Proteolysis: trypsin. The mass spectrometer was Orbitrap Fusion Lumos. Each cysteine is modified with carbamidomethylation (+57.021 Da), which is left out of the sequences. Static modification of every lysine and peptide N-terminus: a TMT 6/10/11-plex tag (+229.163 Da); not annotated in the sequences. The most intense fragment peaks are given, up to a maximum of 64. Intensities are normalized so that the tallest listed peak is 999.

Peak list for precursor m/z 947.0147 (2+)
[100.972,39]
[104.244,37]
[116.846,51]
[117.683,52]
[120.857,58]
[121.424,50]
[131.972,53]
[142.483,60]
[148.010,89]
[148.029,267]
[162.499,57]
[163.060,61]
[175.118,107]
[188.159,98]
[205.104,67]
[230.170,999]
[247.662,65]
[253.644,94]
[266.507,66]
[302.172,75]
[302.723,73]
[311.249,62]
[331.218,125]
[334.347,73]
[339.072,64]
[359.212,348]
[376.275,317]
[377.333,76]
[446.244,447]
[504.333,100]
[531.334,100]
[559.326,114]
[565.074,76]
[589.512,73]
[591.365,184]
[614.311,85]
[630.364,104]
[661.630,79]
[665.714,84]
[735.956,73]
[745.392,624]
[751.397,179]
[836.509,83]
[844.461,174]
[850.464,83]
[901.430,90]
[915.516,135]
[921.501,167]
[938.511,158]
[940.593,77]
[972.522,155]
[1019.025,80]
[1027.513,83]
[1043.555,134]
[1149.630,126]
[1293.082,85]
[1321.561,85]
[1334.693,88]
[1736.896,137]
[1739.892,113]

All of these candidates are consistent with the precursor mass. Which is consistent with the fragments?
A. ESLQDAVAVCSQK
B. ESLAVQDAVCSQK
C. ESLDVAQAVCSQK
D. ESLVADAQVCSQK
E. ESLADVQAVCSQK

E; ESLADVQAVCSQK. b and y ions with a match: 12 for A, 13 for B, 13 for C, 12 for D and 15 for E.

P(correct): 99%
Assignments:
tag ion 230.170
a1 331.218
b1 359.212
y1 376.275
b2 446.244
y2 504.333
a3 531.334
b3 559.326
y3 591.365
b4 630.364
b5 745.392
y4 751.397
b6 844.461
y5 850.464
y6 921.501
b7 972.522
b8 1043.555
y10 1334.693